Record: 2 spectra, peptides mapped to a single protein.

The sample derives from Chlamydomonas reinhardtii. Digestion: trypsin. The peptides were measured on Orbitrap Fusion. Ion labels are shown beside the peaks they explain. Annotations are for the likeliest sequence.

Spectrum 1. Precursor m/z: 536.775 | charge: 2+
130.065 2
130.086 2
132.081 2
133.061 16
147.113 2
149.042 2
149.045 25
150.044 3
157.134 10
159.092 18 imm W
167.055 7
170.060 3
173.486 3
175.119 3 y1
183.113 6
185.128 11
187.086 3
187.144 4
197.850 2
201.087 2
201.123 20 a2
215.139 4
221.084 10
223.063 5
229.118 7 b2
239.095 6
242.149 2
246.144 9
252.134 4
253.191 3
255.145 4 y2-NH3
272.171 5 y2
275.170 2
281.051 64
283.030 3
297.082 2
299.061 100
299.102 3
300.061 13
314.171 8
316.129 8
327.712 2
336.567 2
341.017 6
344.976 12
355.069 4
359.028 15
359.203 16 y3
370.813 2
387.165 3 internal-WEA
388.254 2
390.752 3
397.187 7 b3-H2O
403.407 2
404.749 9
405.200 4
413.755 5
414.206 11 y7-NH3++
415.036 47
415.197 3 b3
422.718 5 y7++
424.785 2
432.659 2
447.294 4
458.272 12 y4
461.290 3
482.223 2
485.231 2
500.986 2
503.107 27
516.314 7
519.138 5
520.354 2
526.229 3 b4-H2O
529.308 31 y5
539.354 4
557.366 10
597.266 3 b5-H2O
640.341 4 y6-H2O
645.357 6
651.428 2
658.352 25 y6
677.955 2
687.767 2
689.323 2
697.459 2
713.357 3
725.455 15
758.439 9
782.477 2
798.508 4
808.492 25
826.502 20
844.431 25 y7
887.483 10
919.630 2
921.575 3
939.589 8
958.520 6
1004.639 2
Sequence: EVWEAVSPR (99%)

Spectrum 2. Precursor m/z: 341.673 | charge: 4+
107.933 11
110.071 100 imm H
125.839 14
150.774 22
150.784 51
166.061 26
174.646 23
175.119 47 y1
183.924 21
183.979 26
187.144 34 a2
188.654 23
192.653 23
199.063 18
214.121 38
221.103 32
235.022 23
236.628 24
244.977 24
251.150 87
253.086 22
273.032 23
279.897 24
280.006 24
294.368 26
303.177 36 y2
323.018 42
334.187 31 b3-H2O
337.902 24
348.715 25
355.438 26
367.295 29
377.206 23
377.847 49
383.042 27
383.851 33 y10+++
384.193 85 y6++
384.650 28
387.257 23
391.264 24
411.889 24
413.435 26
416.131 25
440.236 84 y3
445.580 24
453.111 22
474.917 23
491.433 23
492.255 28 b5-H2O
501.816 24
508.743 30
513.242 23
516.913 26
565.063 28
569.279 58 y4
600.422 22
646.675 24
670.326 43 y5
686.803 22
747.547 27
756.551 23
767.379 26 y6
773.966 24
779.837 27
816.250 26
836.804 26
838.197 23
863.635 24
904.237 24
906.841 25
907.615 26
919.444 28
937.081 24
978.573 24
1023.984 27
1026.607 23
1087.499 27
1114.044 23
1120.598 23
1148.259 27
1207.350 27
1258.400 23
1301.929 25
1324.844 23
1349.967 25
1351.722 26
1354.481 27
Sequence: TLHTGSPTEHQR (99%)

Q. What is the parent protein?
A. Uncharacterized protein (CHLRE_09g408851v5, A0A2K3DFG8).

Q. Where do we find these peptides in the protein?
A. TLHTGSPTEHQR (249-260), EVWEAVSPR (410-418).

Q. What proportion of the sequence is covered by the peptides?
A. Covered residues: 21/441 (5%).